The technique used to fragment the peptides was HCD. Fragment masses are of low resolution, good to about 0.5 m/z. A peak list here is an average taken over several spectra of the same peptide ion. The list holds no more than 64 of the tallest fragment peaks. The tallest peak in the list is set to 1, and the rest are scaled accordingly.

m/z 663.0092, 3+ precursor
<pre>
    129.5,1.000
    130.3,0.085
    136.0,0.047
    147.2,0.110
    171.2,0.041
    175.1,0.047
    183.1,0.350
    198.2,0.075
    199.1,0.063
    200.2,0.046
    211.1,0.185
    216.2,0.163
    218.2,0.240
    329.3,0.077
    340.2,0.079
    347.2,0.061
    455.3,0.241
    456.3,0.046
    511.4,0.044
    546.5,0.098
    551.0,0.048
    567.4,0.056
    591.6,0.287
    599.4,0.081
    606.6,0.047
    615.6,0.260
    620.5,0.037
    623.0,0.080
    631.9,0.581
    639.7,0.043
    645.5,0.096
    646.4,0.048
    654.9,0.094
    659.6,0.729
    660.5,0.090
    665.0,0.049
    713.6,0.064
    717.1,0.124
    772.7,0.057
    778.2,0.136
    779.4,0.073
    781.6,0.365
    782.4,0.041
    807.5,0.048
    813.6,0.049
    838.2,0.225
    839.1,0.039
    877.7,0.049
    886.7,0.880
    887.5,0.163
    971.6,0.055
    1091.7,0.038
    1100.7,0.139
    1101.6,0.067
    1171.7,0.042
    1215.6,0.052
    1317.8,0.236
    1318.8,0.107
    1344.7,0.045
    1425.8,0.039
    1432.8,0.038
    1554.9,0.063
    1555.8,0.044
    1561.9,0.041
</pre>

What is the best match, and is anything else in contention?
SKPIEDPEQRPTYVEAK
Chance of being right: 0.99
Runners-up: n/a

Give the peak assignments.
886.7 y15++
659.6 y11++
781.6 y13++
218.2 y2
1317.8 y11
838.2 y14++
216.2 b2
717.1 y12++
147.2 y1
1318.8 y11 isotope
546.5 y9++
329.3 y3-H2O
198.2 b2-H2O
347.2 y3
807.5 y7
136.0 imm(Y)
639.7 b11++
1561.9 y13
1091.7 y9
1432.8 y12

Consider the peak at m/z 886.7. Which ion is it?
You are looking at y15++ at m/z 886.7, which corresponds to the last 15 residues (PIEDPEQRPTYVEAK), charge 2+.

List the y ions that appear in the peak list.
y1, y2, y3, y7, y9, y11, y12, y13, y14 and y15.

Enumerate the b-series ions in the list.
b2 and b11.